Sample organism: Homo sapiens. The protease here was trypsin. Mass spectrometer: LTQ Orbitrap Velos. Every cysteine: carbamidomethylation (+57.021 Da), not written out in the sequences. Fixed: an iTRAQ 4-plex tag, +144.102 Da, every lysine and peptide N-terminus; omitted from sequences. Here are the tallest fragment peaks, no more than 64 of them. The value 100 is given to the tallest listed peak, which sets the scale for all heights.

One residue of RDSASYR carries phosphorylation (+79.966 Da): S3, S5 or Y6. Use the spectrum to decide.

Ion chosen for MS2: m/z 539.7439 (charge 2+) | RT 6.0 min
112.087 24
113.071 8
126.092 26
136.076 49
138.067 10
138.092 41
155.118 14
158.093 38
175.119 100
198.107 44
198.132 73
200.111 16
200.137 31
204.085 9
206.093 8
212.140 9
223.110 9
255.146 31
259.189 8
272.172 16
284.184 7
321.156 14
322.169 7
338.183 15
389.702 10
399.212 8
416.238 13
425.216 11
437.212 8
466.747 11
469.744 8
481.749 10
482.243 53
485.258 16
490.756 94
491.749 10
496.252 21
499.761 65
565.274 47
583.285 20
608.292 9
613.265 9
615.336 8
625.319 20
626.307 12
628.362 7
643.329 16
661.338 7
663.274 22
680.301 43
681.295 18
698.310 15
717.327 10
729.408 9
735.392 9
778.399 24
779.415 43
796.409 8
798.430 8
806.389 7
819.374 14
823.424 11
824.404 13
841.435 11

The modification resides on S3; written in full, RDS(+79.97)ASYR. Modification at S3 explains y3 at 425.216 and y4 at 496.252; modification at S5 does not. For y2 at 338.183, y3 at 425.216 and y4 at 496.252, S3 gives a match and placement on Y6 gives none.

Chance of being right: 95%
What each peak is:
- immonium R-NH3, 112.09
- immonium Y, 136.08
- y1-NH3, 158.09
- y1, 175.12
- y2-NH3, 321.16
- b5-H3PO4++, 322.17
- y2, 338.18
- b2-NH3, 399.21
- b2, 416.24
- y3, 425.22
- b3-H3PO4, 485.26
- precursor-H3PO4++, 490.76
- y4, 496.25
- y5-H3PO4, 565.27
- b5-H3PO4, 643.33
- y6-H3PO4, 680.30
- y6-H3PO4 13C, 681.30
- b6-H3PO4, 806.39